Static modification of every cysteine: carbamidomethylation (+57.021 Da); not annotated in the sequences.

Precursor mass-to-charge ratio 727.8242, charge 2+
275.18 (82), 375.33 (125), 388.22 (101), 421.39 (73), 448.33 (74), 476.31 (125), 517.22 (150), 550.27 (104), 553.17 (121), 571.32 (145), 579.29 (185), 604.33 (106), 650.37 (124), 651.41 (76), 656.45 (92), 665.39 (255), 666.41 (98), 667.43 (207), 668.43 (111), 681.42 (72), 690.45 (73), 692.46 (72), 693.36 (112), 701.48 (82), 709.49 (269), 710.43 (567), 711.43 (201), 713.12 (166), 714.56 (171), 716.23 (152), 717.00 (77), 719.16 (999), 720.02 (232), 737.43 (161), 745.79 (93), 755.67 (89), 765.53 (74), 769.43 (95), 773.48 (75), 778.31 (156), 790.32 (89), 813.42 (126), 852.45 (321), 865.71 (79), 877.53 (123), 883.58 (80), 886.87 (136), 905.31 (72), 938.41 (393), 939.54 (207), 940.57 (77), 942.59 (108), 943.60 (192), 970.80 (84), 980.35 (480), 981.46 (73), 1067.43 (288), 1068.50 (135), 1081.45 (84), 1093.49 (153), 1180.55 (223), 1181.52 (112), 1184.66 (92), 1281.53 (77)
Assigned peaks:
275.18: b2
388.22: b3
421.39: y3
517.22: b4
550.27: y4
665.39: y5
666.41: y5 M+1
719.16: parent-H2O++
778.31: y6
790.32: b6
905.31: b7
938.41: y7
939.54: y7 M+1
1067.43: y8
1068.50: y8 M+1
1180.55: y9
Proposed peptide: CNLECIDEFVR
Match probability: 0.99
Mods: only the fixed ones | Theoretical neutral mass: 1453.6330 Da | Precursor mass error: +0.6 ppm | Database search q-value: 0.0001 | Taxon: Magallana gigas | Measured neutral mass: 1453.634 Da

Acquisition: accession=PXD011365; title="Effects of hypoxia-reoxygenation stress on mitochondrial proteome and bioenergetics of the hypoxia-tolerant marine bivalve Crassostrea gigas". Sample: Magallana gigas. Experimental condition: material: gill mitochondria; extract: phosphoprotein-enriched mitochondrial proteins. Digestion: trypsin. Low-resolution MS/MS; allow 0.5 m/z on fragment masses.